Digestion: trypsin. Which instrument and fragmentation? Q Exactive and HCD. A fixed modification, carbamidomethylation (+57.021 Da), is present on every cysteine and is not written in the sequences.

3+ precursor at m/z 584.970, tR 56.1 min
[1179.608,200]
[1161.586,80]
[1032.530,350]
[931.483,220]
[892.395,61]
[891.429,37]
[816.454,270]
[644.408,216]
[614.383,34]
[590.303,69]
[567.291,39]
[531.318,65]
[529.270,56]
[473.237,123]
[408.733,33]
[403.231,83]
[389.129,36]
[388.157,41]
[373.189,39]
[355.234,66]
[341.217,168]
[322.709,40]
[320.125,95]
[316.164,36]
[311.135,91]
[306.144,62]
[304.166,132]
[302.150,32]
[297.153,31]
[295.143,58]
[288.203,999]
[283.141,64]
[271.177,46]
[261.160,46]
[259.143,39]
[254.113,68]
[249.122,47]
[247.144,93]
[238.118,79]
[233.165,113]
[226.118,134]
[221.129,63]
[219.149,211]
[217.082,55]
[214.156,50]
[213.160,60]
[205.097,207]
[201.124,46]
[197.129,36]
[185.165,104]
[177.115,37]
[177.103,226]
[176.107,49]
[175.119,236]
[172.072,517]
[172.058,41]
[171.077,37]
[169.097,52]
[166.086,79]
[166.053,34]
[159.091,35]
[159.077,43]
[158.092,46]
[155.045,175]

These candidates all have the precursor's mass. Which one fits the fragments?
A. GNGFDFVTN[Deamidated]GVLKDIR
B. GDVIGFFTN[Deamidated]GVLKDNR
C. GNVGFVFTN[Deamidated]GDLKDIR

C, sequence GNVGFVFTN[Deamidated]GDLKDIR.

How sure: secure
Assigned peaks: 155.045 = b2-NH3+ | 158.092 = y1-NH3+ | 172.072 = b2+ | 175.119 = y1+ | 177.103 = internal GF-CO | 205.097 = internal GF | 217.082 = internal TN[Deamidated] | 219.149 = internal FV-CO | 221.129 = internal FT-CO | 247.144 = internal FV | 249.122 = internal FT | 254.113 = b3-NH3+ | 271.177 = y2-NH3+ | 288.203 = y2+ | 304.166 = internal VGF | 311.135 = b4-NH3+ | 322.709 = y5++ | 389.129 = internal TN[Deamidated]GD | 403.231 = y3+ | 408.733 = y7++ | 590.303 = y10++ | 644.408 = y5+ | 816.454 = y7+ | 931.483 = y8+ | 1032.530 = y9+ | 1161.586 = y10-H2O+ | 1179.608 = y10+